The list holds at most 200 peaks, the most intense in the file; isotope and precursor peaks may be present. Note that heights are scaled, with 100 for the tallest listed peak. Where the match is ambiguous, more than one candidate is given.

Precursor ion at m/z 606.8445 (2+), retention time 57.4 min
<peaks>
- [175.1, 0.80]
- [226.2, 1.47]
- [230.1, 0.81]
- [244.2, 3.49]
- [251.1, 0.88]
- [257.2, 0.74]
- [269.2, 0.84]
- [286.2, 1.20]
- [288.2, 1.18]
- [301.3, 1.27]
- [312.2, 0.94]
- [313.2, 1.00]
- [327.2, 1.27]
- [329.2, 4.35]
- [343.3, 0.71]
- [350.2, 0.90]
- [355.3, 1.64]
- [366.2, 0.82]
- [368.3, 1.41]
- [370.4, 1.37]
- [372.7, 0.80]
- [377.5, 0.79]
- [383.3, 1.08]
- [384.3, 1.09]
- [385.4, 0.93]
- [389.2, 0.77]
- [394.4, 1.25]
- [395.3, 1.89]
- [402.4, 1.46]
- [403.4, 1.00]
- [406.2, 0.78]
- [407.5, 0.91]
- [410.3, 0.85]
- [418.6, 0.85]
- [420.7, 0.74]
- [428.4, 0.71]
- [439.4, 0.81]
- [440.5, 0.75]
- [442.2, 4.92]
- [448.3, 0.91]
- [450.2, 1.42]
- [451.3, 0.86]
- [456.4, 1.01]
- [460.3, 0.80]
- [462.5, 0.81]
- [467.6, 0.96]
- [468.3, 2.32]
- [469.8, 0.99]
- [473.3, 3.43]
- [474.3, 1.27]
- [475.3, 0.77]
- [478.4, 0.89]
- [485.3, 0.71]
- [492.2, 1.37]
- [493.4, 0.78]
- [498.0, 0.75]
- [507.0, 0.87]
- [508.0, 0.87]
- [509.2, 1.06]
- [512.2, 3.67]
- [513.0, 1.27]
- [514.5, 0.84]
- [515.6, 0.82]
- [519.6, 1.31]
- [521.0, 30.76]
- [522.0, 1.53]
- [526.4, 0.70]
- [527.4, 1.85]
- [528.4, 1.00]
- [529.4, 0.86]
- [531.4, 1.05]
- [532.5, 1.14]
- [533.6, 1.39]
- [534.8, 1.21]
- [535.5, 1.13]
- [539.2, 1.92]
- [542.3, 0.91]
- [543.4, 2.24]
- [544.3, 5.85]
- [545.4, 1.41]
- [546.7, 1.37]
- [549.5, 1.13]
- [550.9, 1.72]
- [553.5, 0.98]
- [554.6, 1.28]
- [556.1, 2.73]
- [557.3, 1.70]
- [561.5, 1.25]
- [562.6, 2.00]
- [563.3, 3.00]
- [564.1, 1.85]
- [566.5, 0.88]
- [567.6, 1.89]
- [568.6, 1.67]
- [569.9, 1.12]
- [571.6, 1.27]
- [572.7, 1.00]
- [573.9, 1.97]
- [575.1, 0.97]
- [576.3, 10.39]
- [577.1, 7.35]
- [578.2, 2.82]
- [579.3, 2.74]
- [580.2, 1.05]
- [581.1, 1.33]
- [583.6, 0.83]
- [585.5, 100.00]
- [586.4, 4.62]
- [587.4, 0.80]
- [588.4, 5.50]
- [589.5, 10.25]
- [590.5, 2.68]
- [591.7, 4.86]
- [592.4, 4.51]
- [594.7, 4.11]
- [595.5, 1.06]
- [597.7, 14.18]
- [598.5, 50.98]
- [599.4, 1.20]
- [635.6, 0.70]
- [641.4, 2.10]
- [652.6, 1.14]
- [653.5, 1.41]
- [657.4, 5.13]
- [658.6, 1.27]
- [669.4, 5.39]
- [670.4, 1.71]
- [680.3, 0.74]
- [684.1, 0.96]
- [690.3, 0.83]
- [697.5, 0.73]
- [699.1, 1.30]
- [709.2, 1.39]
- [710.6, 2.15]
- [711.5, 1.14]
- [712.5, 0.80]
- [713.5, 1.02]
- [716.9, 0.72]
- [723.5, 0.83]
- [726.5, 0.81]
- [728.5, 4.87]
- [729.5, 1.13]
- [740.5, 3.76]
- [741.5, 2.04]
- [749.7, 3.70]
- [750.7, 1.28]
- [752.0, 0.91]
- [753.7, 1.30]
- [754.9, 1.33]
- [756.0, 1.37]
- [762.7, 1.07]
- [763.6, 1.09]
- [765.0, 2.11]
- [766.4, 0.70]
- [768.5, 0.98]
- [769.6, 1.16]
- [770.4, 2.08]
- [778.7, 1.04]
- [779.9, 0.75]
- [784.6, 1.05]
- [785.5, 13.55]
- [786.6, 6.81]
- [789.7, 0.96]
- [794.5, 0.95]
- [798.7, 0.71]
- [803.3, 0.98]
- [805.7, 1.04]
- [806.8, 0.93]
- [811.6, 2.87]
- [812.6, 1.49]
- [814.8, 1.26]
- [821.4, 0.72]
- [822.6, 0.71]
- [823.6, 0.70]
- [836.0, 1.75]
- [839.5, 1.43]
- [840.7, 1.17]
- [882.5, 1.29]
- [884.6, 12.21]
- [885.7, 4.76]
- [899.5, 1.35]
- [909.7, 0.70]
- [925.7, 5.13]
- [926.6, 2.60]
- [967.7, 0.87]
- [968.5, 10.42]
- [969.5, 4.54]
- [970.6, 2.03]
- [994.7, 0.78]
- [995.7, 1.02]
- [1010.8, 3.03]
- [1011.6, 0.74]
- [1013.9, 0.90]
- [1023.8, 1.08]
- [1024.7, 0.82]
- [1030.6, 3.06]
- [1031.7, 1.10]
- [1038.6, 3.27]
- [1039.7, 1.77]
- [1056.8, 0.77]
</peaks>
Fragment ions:
473.3 y(4)
544.3 y(5) +A
657.4 y(6) +I
728.5 y(7) +A
785.5 y(8) +G
884.6 y(9) +V
521.0 y(10) 2+ +R
329.2 b(2) +[Carbamyl]-ER
669.4 b(6)
740.5 b(7) +A
925.7 b(9) +AN
1038.6 b(10) +I
468.3 b(4)-NH3
641.4 a(6)
597.7 precursor-H2O 2+
474.3 y(4) iso1
545.4 y(5) iso1
658.6 y(6) iso1
670.4 b(6) iso1
729.5 y(7) iso1
741.5 b(7) iso1
786.6 y(8) iso1
885.7 y(9) iso1
926.6 b(9) iso1
1039.7 b(10) iso1
Sequence: [Carbamyl]-ERVGAIAANIR
Estimated probability: 0.85
Modifications: carbamylation on the N-terminus
Molecular formula: C50H89N19O16
Calculated monoisotopic mass: 1211.6735 Da
Precursor mass error: +0.8 ppm
Share of listed intensity explained: 25%
Protein: Large ribosomal subunit protein uL6 (rplF, P46898)
Location: 140-150
Species: Bacillus subtilis
Precursor neutral mass: 1211.674 Da
Residues the ladder does not order: A8-N9

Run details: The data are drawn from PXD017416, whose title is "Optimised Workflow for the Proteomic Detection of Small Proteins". Sampled organism(s): Bacillus subtilis subsp. subtilis str. 168. Recorded for this sample: strain: 168 trp+; material: cells; extract: Lys-C digest; method: LTQ Orbitrap Elite, CID. Spectra were acquired by CID fragmentation. The fragment scans are low resolution (about ±0.5 m/z).